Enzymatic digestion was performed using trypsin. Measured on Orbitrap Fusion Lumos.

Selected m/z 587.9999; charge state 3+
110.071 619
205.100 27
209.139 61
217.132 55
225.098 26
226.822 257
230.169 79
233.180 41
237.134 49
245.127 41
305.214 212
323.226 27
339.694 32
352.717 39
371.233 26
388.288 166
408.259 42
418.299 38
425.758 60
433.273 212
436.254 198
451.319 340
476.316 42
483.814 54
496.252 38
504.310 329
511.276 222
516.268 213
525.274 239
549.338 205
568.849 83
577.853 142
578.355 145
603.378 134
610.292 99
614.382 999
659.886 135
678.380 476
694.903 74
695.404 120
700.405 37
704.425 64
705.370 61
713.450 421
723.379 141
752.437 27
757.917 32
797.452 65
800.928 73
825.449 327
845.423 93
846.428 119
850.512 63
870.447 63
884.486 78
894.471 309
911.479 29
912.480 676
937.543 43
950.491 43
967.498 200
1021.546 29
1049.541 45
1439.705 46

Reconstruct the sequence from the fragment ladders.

Precursor record: m/z 587.9999 | charge 3+ | neutral mass 1760.978 Da.

Take water plus a proton (19.018) as the start and read the y series from the C-terminus:
y1 451.319: +432.301 = K(+304.21)
y2 614.382: +163.063 = Y
y3 713.450: +99.068 = V
y4 850.512: +137.062 = H
y5 937.543: +87.031 = S
Remaining mass between the last y ion and MH+: 824.44 = a gap, not read here

b series read N-terminus first; origin at a proton (1.007):
b1 436.254: +435.247 = M with the terminal +304.21
b2 549.338: +113.084 = L/I
b3 678.380: +129.042 = E
b4 825.449: +147.069 = F
b5 912.480: +87.031 = S
b6 1049.541: +137.061 = H
The gap from the last b ion to the whole peptide (MH+, less water) is 694.43, which corresponds to a gap, not read here

This spectrum was matched to [TMTpro]-MIEFSHVYK[TMTpro], which has a computed mass of 1760.978 Da. Note that the steps do not separate L from I.

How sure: 99%
Peak labels:
- 110.071: immonium H
- 209.139: int. HV-CO
- 225.098: int. SH
- 237.134: int. HV
- 305.214: whole tag
- 408.259: a1+
- 425.758: y4++
- 436.254: b1+
- 451.319: y1+
- 516.268: b6-H2O++
- 525.274: b6++
- 549.338: b2+
- 614.382: y2+
- 678.380: b3+
- 713.450: y3+
- 797.452: a4+
- 825.449: b4+
- 850.512: y4+
- 884.486: a5+
- 894.471: b5-H2O+
- 912.480: b5+
- 937.543: y5+
- 1021.546: a6+
- 1049.541: b6+
Further peaks fit a co-eluting peptide: [TMTpro]-QAVTMDK[TMTpro]PFLNAYSR, 4+, precursor 588.08. Ions: y4+ 496.252, b2+ 504.310, b3+ 603.378, y5+ 610.292, b4+ 704.425, y6+ 723.379, y7+ 870.447, b6+ 950.491, y8+ 967.498